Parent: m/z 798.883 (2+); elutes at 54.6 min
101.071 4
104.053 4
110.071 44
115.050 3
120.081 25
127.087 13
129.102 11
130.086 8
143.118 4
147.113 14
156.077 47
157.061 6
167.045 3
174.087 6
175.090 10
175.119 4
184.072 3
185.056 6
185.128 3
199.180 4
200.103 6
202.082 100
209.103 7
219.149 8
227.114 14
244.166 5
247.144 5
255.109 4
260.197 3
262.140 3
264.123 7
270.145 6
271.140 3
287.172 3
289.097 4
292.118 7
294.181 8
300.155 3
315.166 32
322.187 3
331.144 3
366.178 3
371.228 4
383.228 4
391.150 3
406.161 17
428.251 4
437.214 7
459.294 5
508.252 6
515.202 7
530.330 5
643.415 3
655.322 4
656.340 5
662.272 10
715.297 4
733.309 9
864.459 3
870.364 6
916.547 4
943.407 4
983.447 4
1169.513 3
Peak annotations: 156.08 y1+ +H | 227.11 y2+ +A | 515.20 y4+ +C[+57.0215]Q | 662.27 y5+ +F | 733.31 y6+ +A | 870.36 y7+ +H | 983.45 y8+ +L | 1169.51 y10+ +AD | 202.08 b2+ +SN | 315.17 b3+ +L | 428.25 b4+ +L | 864.46 b8+ | 209.10 y2-H2O+ | 184.07 b2-H2O+ | 185.06 b2-NH3+ | 174.09 a2+ | 287.17 a3+ | 185.13 internal LA | 200.10 internal QA | 289.10 internal C[+57.0215]Q | 300.16 internal LAD | 322.19 internal LHA | 366.18 internal DLH | 437.21 internal ADLH | 101.07 imm. Q | 110.07 imm. H | 120.08 imm. F
Top hit: SNLLADLHAFC[+57.0215]QAH, high, 99%
Elemental formula: C69H105N21O21S; Monoisotopic mass: 1595.7515 Da; Matched intensity: 63%; Backbone bonds with an ion: 10 of 13; Protein: Exopolyphosphatase PRUNE1 (PRUNE1, Q86TP1); Residues: 264-277; Protein's organism: Homo sapiens; Observed mass: 1595.751 Da

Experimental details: Taxonomy: Homo sapiens. Sample details: clinical group: histologically normal; time: adult; material: platelets; extract: basic reversed-phase peptide fractionation; method: basic reversed-phase fractionation, LTQ Orbitrap Velos; fraction: 18. Fragmentation was done with HCD.